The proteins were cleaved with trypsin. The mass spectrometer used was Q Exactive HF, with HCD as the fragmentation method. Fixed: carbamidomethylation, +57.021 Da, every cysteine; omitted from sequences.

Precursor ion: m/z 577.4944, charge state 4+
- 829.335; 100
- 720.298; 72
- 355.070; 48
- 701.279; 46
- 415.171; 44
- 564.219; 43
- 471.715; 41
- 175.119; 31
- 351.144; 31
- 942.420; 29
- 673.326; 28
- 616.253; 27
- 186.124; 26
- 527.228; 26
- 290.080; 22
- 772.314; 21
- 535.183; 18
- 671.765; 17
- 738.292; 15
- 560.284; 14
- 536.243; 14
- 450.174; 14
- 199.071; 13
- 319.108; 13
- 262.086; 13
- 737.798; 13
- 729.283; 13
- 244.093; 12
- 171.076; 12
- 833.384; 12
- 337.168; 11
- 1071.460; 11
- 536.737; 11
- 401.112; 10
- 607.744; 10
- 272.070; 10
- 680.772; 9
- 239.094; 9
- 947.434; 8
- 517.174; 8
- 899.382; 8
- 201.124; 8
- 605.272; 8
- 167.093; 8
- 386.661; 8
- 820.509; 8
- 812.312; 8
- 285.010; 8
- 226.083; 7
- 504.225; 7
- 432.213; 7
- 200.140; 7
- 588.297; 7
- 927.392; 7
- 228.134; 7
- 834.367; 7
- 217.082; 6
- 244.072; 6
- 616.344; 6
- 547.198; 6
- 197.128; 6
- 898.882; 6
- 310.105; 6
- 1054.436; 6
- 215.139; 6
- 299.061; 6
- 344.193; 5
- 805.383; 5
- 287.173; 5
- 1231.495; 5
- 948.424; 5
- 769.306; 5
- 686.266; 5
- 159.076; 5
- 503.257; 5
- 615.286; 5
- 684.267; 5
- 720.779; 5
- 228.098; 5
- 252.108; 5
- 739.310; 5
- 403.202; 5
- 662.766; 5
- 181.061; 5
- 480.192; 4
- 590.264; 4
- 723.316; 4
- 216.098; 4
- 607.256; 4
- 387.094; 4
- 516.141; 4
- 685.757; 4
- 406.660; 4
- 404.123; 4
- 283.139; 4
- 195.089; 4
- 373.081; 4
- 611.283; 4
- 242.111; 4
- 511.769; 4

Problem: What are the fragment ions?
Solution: 175.119 y(1)+ +R | 450.174 y(3)+ +CD | 564.219 y(4)+ +N | 701.279 y(5)+ +H | 351.144 y(5)++ | 772.314 y(6)+ +A | 386.661 y(6)++ | 829.335 y(7)+ +G | 415.171 y(7)++ | 942.420 y(8)+ +I | 471.715 y(8)++ | 1071.460 y(9)+ +E | 536.243 y(9)++ | 1231.495 y(10)+ +C | 616.253 y(10)++ | 680.772 y(11)++ +E | 737.798 y(12)++ +N | 186.124 b(2)+ +GK | 287.173 b(3)+ +T | 344.193 b(4)+ +G | 504.225 b(5)+ +C | 605.272 b(6)+ +T | 720.298 b(7)+ +D | 833.384 b(8)+ +I | 947.434 b(9)+ +N | 217.082 y(3)-NH3++ | 547.198 y(4)-NH3+ | 812.312 y(7)-NH3+ | 406.660 y(7)-NH3++ | 1054.436 y(9)-NH3+ | 527.228 y(9)-H2O++ | 607.744 y(10)-NH3++ | 671.765 y(11)-H2O++ | 729.283 y(12)-NH3++ | 805.383 a(8)+ | 159.076 internal-TG | 200.140 internal-IN-CO | 216.098 internal-NE-CO | 226.083 internal-NE-H2O | 228.134 internal-IN | 244.093 internal-NE | 252.108 internal-HN | 262.086 internal-CT | 272.070 internal-EC-H2O | 290.080 internal-EC | 319.108 internal-TGC | 404.123 internal-NEC

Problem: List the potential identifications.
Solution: GKTGCTDINECEIGAHNCDR, high, 99%

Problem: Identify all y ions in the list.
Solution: y1, y3, y4, y5, y6, y7, y8, y9, y10, y11 and y12.

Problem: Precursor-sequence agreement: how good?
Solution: With a calculated m/z of 577.4941, the error comes to +0.5 ppm.

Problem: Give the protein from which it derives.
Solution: Fibrillin-1 (FBN1, Q9TV36), residues 1316 to 1335; it is shared, with other genes numbering 8.

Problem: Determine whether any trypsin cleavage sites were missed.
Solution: Cleavage did not occur after K2; the total is 1.